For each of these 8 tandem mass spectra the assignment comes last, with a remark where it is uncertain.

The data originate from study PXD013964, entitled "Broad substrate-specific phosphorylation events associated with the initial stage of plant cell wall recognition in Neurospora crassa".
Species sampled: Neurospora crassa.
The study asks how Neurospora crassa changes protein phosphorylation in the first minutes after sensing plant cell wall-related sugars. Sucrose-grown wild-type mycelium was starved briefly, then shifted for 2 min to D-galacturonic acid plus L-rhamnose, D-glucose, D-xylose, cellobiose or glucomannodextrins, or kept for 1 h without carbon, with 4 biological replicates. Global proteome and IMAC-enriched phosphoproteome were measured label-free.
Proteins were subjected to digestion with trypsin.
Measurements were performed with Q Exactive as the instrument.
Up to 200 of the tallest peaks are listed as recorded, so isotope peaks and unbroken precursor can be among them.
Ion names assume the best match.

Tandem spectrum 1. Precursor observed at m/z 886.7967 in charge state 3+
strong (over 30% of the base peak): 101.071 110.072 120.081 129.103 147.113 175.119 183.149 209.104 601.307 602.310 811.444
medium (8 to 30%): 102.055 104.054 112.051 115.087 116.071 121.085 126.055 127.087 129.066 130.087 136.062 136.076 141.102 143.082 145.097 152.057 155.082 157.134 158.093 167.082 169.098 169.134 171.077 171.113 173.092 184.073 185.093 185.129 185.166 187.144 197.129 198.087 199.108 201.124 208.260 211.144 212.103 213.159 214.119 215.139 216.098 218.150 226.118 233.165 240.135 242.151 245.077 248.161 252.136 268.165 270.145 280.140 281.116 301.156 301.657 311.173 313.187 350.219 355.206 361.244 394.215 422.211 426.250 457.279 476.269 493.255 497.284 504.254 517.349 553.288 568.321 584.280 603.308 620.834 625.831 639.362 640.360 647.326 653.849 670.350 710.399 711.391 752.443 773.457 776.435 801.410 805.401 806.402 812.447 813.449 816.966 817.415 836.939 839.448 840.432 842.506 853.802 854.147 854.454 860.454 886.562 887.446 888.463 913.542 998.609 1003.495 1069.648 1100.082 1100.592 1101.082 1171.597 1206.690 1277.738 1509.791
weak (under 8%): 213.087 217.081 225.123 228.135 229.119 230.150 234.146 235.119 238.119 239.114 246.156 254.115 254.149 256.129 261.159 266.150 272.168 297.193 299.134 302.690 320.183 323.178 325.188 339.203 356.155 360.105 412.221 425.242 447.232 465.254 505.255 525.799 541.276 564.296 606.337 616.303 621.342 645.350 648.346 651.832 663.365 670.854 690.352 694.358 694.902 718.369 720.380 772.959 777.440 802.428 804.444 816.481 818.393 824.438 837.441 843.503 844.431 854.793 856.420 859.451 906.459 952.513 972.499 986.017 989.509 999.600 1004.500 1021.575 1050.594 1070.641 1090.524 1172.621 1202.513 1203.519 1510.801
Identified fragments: 101.071 -> imm Q; 110.072 -> imm H; 116.071 -> y2-NH3^2; 127.087 -> b2-NH3^2; 129.103 -> y1-H2O; 130.087 -> y1-NH3; 147.113 -> y1; 230.150 -> y2-H2O; 248.161 -> y2; 361.244 -> y3; 457.279 -> y9^2; 476.269 -> y4; 525.799 -> y10^2; 568.321 -> b5-H2O; 670.350 -> b14-H3PO4^2; 670.854 -> b14-H3PO4^2 13C; 694.902 -> y14^2; 817.415 -> b8; 842.506 -> y8; 843.503 -> y8 13C; 853.802 -> precursor-H3PO4^3; 859.451 -> b18-H3PO4^2; 888.463 -> b9; 913.542 -> y9; 986.017 -> b21-H3PO4^2; 989.509 -> b10; 1050.594 -> y10; 1100.082 -> b23-H3PO4^2; 1100.592 -> b23-H3PO4^2 13C; 1171.597 -> b12-H3PO4; 1509.791 -> b16-H3PO4; 1510.801 -> b16-H3PO4 13C
Peptide call: RIQSTSSGATLS(ph)PAVAHAGPVIDITK with an M+1 precursor, 65%; alternatively RIQSTSSGAT(ph)LSPAVAHAGPVIDITK with an M+1 precursor, 25%

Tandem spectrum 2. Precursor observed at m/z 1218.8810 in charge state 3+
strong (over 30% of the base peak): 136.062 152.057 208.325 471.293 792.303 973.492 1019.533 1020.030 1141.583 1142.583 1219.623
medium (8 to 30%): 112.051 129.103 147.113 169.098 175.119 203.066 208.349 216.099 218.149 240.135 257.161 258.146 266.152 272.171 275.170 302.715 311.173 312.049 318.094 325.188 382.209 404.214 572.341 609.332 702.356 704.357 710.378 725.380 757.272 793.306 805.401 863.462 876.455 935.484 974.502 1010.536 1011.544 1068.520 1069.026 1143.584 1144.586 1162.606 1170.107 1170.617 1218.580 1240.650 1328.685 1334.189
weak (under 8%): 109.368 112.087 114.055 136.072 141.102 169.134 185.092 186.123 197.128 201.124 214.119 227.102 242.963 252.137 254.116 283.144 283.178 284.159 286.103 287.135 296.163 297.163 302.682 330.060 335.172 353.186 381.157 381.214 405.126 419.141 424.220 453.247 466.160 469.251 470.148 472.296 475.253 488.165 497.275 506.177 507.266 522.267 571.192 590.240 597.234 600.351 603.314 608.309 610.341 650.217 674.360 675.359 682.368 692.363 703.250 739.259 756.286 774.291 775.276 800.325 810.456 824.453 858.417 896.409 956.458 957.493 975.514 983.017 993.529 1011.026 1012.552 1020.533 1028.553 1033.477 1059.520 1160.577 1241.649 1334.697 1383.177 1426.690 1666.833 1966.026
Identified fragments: 129.103 -> y1-H2O; 147.113 -> y1; 201.124 -> y2-NH3; 203.066 -> b2; 214.119 -> internal-AAA; 218.149 -> y2; 240.135 -> internal-APA; 266.152 -> internal-PAP; 287.135 -> internal-TNA; 311.173 -> internal-APAA; 318.094 -> b3; 382.209 -> internal-PAAAA; 404.214 -> y4; 405.126 -> b4; 419.141 -> internal-DDST; 453.247 -> internal-PAAAAA; 475.253 -> y5; 488.165 -> b5-H2O; 497.275 -> internal-PAAEK; 506.177 -> b5; 603.314 -> y6; 703.250 -> b7-H2O; 704.357 -> y7; 774.291 -> b8-H2O; 775.276 -> b8-NH3; 792.303 -> b8; 793.306 -> b8 13C; 805.401 -> y8; 858.417 -> y9-H2O; 863.462 -> y17^2; 876.455 -> y9; 956.458 -> y10-NH3; 973.492 -> y10; 974.502 -> y10 13C; 975.514 -> y10 13C2; 983.017 -> y20^2; 1141.583 -> y12; 1142.583 -> y12 13C; 1143.584 -> y12 13C2; 1144.586 -> y12 13C3; 1240.650 -> y13; 1241.649 -> y13 13C
Peptide call: SDDSTTNAPAAAAAS(ph)PT(ph)PAAEKEVVPAPATTQAGEAK with an M+1 precursor, 90%
PTMs: phosphorylation on S15 and phosphorylation on T17

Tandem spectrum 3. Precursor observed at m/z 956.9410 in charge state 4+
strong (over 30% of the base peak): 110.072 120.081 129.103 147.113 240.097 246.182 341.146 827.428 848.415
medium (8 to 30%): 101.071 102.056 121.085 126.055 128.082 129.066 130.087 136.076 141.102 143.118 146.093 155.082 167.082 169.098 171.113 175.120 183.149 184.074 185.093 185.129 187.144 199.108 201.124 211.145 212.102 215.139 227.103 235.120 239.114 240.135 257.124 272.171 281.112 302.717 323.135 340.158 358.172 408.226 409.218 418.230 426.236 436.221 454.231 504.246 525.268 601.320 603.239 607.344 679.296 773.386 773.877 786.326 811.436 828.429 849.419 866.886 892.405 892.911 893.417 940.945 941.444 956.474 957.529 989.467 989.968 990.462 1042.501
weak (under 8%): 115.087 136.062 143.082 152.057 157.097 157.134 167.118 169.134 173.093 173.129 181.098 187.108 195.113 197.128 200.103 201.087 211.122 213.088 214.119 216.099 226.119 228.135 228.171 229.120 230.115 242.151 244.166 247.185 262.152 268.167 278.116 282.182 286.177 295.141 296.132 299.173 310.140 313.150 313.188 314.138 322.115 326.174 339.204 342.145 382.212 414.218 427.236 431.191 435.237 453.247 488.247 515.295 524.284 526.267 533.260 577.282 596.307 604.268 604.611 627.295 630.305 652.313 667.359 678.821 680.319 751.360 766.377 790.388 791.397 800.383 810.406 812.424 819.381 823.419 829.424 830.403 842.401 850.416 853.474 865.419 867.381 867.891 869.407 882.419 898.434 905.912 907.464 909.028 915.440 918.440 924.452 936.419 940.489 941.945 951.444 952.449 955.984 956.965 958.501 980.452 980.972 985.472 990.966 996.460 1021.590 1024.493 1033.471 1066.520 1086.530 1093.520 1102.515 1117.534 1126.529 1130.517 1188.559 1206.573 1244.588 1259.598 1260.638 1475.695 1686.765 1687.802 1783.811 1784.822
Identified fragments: 101.071 -> a1; 102.056 -> imm E; 110.072 -> imm H; 115.087 -> internal-AA-CO; 120.081 -> imm F; 121.085 -> imm F 13C; 129.103 -> y1-H2O; 130.087 -> y1-NH3; 136.076 -> imm Y; 141.102 -> internal-PA-CO; 143.082 -> internal-AA; 147.113 -> y1; 157.097 -> internal-PS-CO; 157.134 -> internal-IA-CO; 167.082 -> internal-PS-H2O; 167.118 -> internal-PP-CO; 169.098 -> internal-PA; 173.093 -> internal-AE-CO; 185.093 -> internal-PS; 185.129 -> internal-IA; 187.144 -> internal-TI-CO; 195.113 -> internal-PP; 197.128 -> internal-TI-H2O; 201.087 -> internal-AE; 212.102 -> internal-QT-H2O; 213.088 -> internal-PD; 214.119 -> internal-AAA; 215.139 -> internal-TI; 228.171 -> y2-H2O; 230.115 -> internal-QT; 235.120 -> internal-PH; 239.114 -> b2-H2O; 240.097 -> b2-NH3; 246.182 -> y2; 247.185 -> y2 13C; 257.124 -> b2; 268.167 -> internal-TIA-H2O; 286.177 -> internal-TIA; 310.140 -> internal-PPD; 340.158 -> b3-H2O; 341.146 -> b3-NH3; 358.172 -> b3; 418.230 -> y4; 431.191 -> internal-PAFD; 453.247 -> b4-H2O; 454.231 -> b4-NH3; 504.246 -> internal-PPPPD; 524.284 -> b5-H2O; 525.268 -> b5-NH3; 526.267 -> b5-NH3 13C; 533.260 -> y5; 596.307 -> b6-NH3; 603.239 -> internal-PAFDGD; 680.319 -> y6; 751.360 -> y7; 830.403 -> y8-H2O; 848.415 -> y8; 849.419 -> y8 13C; 850.416 -> y8 13C2; 892.405 -> y17^2; 892.911 -> y17^2 13C; 893.417 -> y17^2 13C2; 940.945 -> y18^2; 941.444 -> y18^2 13C; 941.945 -> y18^2 13C2; 980.452 -> y19-H2O^2; 985.472 -> y9; 989.467 -> y19^2; 989.968 -> y19^2 13C; 990.462 -> y19^2 13C2; 990.966 -> y19^2 13C3; 1024.493 -> y10-H2O; 1042.501 -> y10; 1086.530 -> b10-H2O; 1117.534 -> b20^2; 1126.529 -> y11-NH3; 1244.588 -> y12; 1260.638 -> b11; 1686.765 -> y16; 1783.811 -> y17; 1784.822 -> y17 13C
Peptide call: QQTIAAAEYQRPHS(ph)PSPPPPDTETTGHPAFDGDVK with an M+2 precursor, 55%; alternatively QQTIAAAEYQRPHSPS(ph)PPPPDTETTGHPAFDGDVK with an M+2 precursor, 30%

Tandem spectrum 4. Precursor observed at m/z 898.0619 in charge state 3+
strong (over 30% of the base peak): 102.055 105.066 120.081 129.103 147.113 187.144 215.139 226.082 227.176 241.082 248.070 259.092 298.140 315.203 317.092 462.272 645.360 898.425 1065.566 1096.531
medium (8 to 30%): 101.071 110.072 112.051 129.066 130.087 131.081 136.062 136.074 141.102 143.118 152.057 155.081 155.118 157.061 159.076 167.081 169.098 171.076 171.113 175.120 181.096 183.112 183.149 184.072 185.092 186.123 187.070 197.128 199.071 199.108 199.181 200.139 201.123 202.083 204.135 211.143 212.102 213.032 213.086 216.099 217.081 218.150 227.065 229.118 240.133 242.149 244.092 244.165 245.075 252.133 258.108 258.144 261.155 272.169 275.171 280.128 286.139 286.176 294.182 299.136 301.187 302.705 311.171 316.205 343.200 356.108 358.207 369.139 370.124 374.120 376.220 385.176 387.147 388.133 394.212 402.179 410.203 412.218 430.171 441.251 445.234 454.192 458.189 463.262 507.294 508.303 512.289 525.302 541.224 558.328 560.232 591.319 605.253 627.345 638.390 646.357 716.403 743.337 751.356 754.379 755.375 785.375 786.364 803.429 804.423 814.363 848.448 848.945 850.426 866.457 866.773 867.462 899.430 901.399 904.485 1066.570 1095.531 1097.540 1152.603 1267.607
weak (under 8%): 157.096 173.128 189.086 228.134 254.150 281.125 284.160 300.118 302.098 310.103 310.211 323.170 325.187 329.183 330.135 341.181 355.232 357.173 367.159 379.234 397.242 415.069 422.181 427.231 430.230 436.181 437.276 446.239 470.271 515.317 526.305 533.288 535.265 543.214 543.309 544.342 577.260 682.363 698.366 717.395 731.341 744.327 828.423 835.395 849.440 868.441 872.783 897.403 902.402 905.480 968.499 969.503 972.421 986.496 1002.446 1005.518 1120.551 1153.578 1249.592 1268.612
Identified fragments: 102.055 -> imm E; 129.103 -> y1-H2O; 130.087 -> y1-NH3; 147.113 -> y1; 186.123 -> y2-H2O; 187.144 -> a2; 197.128 -> b2-H2O; 204.135 -> y2; 215.139 -> b2; 216.099 -> internal-AGS; 242.149 -> internal-LAG; 258.144 -> y3-NH3; 275.171 -> y3; 286.139 -> internal-LGD; 286.176 -> b3; 302.098 -> internal-GDE; 315.203 -> a4; 316.205 -> a4 13C; 325.187 -> b4-H2O; 329.183 -> internal-LAGS; 343.200 -> b4; 356.108 -> internal-DEE-H2O; 358.207 -> y4-H2O; 370.124 -> internal-EEE-H2O; 374.120 -> internal-DEE; 376.220 -> y4; 388.133 -> internal-EEE; 412.218 -> b5-H2O; 430.230 -> b5; 445.234 -> y5-H3PO4; 446.239 -> y5-H3PO4 13C; 515.317 -> a6; 525.302 -> b6-H2O; 526.305 -> b6-H2O 13C; 543.214 -> y5; 543.309 -> b6; 558.328 -> y6-H3PO4; 638.390 -> b7-H2O; 645.360 -> y7-H3PO4; 716.403 -> y8-H3PO4; 743.337 -> y7; 803.429 -> y9-H3PO4; 814.363 -> y8; 901.399 -> y9; 902.402 -> y9 13C; 904.485 -> y10-H3PO4; 1002.446 -> y10; 1005.518 -> y11-H3PO4; 1120.551 -> y12-H3PO4; 1249.592 -> y13-H3PO4
Peptide call: TLAGSILGDEEEEEDTTSASIS(ph)TAGK with an M+1 precursor, 85%
PTMs: phosphorylation on S22

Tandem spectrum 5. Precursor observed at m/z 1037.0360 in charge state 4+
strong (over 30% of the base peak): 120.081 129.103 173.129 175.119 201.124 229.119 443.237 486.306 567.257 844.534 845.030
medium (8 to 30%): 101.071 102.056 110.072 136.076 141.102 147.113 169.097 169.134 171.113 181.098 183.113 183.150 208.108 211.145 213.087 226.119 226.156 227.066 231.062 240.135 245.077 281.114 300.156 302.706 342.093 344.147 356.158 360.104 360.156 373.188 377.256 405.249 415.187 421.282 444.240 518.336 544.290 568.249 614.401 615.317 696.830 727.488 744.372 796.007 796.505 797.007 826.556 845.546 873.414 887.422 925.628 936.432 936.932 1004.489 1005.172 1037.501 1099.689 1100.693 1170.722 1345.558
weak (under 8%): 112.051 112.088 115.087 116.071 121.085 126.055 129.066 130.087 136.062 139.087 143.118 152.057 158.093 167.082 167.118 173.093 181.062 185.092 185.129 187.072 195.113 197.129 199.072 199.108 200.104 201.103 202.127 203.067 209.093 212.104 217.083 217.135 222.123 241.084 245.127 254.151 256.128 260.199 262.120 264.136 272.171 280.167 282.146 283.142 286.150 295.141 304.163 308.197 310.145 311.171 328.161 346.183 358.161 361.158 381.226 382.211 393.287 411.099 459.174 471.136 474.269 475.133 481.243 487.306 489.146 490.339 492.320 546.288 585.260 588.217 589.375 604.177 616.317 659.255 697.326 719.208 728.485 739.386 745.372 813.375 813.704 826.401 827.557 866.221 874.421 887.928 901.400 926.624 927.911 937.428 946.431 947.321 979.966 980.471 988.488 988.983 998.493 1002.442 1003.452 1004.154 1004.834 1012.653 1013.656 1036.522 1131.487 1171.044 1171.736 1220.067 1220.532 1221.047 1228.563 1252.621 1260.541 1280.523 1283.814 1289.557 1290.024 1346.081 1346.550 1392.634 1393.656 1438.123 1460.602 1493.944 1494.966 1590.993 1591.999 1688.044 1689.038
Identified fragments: 101.071 -> a1; 110.072 -> imm H; 112.088 -> imm R-NH3; 120.081 -> imm F; 121.085 -> imm F 13C; 136.076 -> imm Y; 158.093 -> y1-NH3; 175.119 -> y1; 208.108 -> b2-H2O; 209.093 -> b2-NH3; 226.119 -> b2; 256.128 -> internal-PSA; 264.136 -> internal-PPS-H2O; 282.146 -> internal-PPS; 283.142 -> internal-NAP; 308.197 -> internal-PPL; 311.171 -> internal-PVN; 356.158 -> b3-NH3; 360.156 -> internal-FPD; 361.158 -> internal-FPD 13C; 373.188 -> b3; 382.211 -> internal-PVNA; 405.249 -> internal-PPPL; 421.282 -> internal-PPLI; 481.243 -> internal-PPSAQ; 486.306 -> y4; 487.306 -> y4 13C; 492.320 -> internal-PPLIA; 518.336 -> internal-PPPLI; 567.257 -> b5-H2O; 568.249 -> b5-NH3; 585.260 -> b5; 589.375 -> internal-PPPLIA; 614.401 -> y5; 727.488 -> y6; 728.485 -> y6 13C; 796.007 -> y15^2; 796.505 -> y15^2 13C; 797.007 -> y15^2 13C2; 826.556 -> y7; 827.557 -> y7 13C; 844.534 -> y16^2; 845.030 -> y16^2 13C; 925.628 -> y8; 926.624 -> y8 13C; 988.983 -> b18-H3PO4^2; 1012.653 -> y9; 1013.656 -> y9 13C; 1099.689 -> y10; 1100.693 -> y10 13C; 1170.722 -> y11; 1228.563 -> b11; 1283.814 -> y12; 1290.024 -> b36^3; 1493.944 -> y14; 1590.993 -> y15; 1591.999 -> y15 13C; 1688.044 -> y16; 1689.038 -> y16 13C
Peptide call: QPFPDPPSAQYSLVDHQS(ph)PVNAPPPLIASSVVLKPITR with an M+2 precursor, 30%; alternatively QPFPDPPSAQYS(ph)LVDHQSPVNAPPPLIASSVVLKPITR with an M+2 precursor, 15%; alternatively QPFPDPPS(ph)AQYSLVDHQSPVNAPPPLIASSVVLKPITR with an M+2 precursor, 10%; alternatively QPFPDPPS(ph)AQYSLVDHQSPVN(deam)APPPLIASSVVLKPITR with an M+1 precursor, 10%

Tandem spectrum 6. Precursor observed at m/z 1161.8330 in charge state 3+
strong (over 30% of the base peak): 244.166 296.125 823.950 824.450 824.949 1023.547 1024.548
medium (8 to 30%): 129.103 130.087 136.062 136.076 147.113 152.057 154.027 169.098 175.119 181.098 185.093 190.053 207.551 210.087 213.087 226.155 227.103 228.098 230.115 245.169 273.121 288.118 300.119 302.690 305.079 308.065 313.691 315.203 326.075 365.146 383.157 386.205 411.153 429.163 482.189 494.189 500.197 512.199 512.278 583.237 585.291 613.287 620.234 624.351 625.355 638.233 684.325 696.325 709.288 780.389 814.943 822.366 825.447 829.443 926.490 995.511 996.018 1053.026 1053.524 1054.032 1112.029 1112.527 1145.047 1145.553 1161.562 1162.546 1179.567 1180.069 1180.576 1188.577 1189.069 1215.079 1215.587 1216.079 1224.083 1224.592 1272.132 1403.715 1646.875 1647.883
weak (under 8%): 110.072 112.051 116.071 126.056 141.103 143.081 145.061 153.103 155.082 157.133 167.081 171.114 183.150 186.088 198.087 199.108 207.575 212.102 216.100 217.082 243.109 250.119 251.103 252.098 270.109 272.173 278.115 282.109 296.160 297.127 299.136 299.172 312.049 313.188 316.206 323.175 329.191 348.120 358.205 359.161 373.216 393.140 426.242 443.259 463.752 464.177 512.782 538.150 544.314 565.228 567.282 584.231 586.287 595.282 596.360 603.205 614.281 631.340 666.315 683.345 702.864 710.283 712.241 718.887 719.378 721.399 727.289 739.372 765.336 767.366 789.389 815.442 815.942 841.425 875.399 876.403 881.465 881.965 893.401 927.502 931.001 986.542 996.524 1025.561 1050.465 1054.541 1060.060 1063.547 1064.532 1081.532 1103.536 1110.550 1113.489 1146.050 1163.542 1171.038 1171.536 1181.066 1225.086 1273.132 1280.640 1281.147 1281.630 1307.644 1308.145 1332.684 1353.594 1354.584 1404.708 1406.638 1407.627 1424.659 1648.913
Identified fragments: 129.103 -> y1-H2O; 130.087 -> y1-NH3; 145.061 -> b2; 147.113 -> y1; 226.155 -> y2-H2O; 228.098 -> b3-H3PO4; 244.166 -> y2; 245.169 -> y2 13C; 270.109 -> internal-SEA-H2O; 282.109 -> internal-PDS-H2O; 288.118 -> internal-SEA; 296.160 -> internal-PPT; 300.119 -> internal-PDS; 308.065 -> b3-H2O; 315.203 -> y3; 316.206 -> y3 13C; 326.075 -> b3; 426.242 -> y4-NH3; 429.163 -> internal-PDSE; 443.259 -> y4; 463.752 -> y9^2; 500.197 -> internal-PDSEA; 512.278 -> y10^2; 512.782 -> y10^2 13C; 538.150 -> b5; 544.314 -> y5; 586.287 -> internal-PTSTQA; 613.287 -> internal-PDSEAL; 624.351 -> internal-PLRQE; 625.355 -> internal-PLRQE 13C; 631.340 -> y6; 718.887 -> y13^2; 721.399 -> internal-PLRQEP; 727.289 -> b8-H3PO4; 814.943 -> y15-H2O^2; 815.442 -> y15-H2O^2 13C; 815.942 -> y15-H2O^2 13C2; 823.950 -> y15^2; 824.450 -> y15^2 13C; 824.949 -> y15^2 13C2; 825.447 -> y15^2 13C3; 829.443 -> y8; 881.465 -> y16^2; 881.965 -> y16^2 13C; 926.490 -> y9; 931.001 -> y17^2; 995.511 -> y18^2; 996.018 -> y18^2 13C; 996.524 -> y18^2 13C2; 1023.547 -> y10; 1024.548 -> y10 13C; 1053.026 -> y19^2; 1053.524 -> y19^2 13C; 1054.032 -> y19^2 13C2; 1054.541 -> y19^2 13C3; 1110.550 -> y20^2; 1113.489 -> y30^3; 1145.047 -> y21-H3PO4^2; 1145.553 -> y21-H3PO4^2 13C; 1146.050 -> y21-H3PO4^2 13C2; 1188.577 -> y22-H3PO4^2; 1189.069 -> y22-H3PO4^2 13C; 1224.083 -> y23-H3PO4^2; 1224.592 -> y23-H3PO4^2 13C; 1225.086 -> y23-H3PO4^2 13C2; 1280.640 -> y12; 1646.875 -> y15; 1647.883 -> y15 13C
Peptide call: GST(ph)PDSEALASS(ph)DDEVDPLRQEPPPTSTQAPK with an M+1 precursor, 45%; alternatively GS(ph)TPDSEALASS(ph)DDEVDPLRQEPPPTSTQAPK with an M+1 precursor, 20%; alternatively GST(ph)PDSEALAS(ph)SDDEVDPLRQEPPPTSTQAPK with an M+1 precursor, 15%; alternatively GS(ph)TPDSEALAS(ph)SDDEVDPLRQEPPPTSTQAPK with an M+1 precursor, 5%

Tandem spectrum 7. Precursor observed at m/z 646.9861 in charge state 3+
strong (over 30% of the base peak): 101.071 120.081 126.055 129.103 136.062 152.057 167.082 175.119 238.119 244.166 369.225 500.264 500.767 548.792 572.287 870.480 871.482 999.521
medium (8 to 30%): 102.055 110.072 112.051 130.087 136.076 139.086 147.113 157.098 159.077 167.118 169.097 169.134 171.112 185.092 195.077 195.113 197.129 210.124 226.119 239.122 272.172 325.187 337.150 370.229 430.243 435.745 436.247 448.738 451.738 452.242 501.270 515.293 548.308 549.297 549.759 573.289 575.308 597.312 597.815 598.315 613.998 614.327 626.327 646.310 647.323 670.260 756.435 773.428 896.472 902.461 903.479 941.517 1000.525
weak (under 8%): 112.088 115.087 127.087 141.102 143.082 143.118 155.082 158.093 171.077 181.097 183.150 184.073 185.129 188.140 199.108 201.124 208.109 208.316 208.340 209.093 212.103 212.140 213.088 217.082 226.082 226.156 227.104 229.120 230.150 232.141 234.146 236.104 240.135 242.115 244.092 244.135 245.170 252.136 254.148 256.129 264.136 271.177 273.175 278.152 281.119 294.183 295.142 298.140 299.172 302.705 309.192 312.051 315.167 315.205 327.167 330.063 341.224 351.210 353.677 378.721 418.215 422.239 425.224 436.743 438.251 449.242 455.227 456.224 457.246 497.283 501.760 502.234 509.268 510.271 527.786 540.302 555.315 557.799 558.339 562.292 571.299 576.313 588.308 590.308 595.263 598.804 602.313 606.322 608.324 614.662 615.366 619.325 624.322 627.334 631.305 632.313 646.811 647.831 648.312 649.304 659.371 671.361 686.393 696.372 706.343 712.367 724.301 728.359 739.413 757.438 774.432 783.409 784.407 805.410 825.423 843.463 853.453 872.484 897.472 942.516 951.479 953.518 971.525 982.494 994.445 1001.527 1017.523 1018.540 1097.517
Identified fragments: 112.088 -> imm R-NH3; 158.093 -> y1-NH3; 175.119 -> y1; 378.721 -> y7^2; 422.239 -> y8^2; 430.243 -> y4; 497.283 -> b5-H2O; 515.293 -> b5; 527.786 -> y11-H2O^2; 558.339 -> y5; 571.299 -> y12-H3PO4^2; 613.998 -> precursor-H3PO4^3; 614.327 -> precursor-H3PO4^3 13C; 614.662 -> precursor-H3PO4^3 13C2; 659.371 -> y6; 739.413 -> y7-NH3; 756.435 -> y7; 757.438 -> y7 13C; 843.463 -> y8; 953.518 -> y10-H2O; 971.525 -> y10
Peptide call: RTSAVPSS(ph)TGASPTKPSAR with an M+1 precursor, 15%; alternatively RTSAVPS(ph)STGASPTKPSAR with an M+1 precursor, 15%; alternatively RTSAVPSST(ph)GASPTKPSAR with an M+1 precursor, 15%

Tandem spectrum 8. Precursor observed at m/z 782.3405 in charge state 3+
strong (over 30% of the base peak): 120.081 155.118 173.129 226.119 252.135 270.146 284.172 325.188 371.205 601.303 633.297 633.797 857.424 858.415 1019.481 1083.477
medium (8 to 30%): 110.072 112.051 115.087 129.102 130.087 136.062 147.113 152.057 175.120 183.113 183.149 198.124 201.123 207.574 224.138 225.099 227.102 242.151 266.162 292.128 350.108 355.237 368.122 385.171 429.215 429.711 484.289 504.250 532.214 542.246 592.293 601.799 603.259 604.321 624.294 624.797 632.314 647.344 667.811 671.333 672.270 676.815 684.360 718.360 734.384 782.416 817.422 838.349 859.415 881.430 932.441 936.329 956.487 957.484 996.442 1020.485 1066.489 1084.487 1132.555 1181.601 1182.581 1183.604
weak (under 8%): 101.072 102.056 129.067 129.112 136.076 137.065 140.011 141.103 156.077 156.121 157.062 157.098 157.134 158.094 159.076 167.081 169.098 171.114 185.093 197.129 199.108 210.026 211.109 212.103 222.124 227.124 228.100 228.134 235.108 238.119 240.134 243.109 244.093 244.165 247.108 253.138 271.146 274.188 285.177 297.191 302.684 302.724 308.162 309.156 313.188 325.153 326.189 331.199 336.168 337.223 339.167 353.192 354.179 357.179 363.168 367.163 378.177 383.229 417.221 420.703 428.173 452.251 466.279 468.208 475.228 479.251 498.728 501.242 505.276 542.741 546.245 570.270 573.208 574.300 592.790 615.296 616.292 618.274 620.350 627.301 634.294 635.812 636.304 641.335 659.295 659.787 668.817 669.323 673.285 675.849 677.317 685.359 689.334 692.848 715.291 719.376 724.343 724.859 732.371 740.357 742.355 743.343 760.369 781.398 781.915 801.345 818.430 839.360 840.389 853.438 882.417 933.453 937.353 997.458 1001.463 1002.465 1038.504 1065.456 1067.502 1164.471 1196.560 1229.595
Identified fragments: 101.072 -> imm Q; 102.056 -> imm E; 120.081 -> imm F; 129.102 -> y1-H2O; 130.087 -> y1-NH3; 147.113 -> y1; 157.098 -> y3-H2O^2; 244.165 -> y2; 292.128 -> b3; 313.188 -> y3-H2O; 331.199 -> y3; 336.168 -> y6^2; 363.168 -> b4; 546.245 -> y10-H2O^2; 671.333 -> y6; 740.357 -> y7-H3PO4; 742.355 -> y15-H3PO4^2; 838.349 -> y7; 839.360 -> y7 13C; 853.438 -> y8-H3PO4
Peptide call: SGFAPSESAQDASSALS(ph)PDQSPK with an M+1 precursor, 50%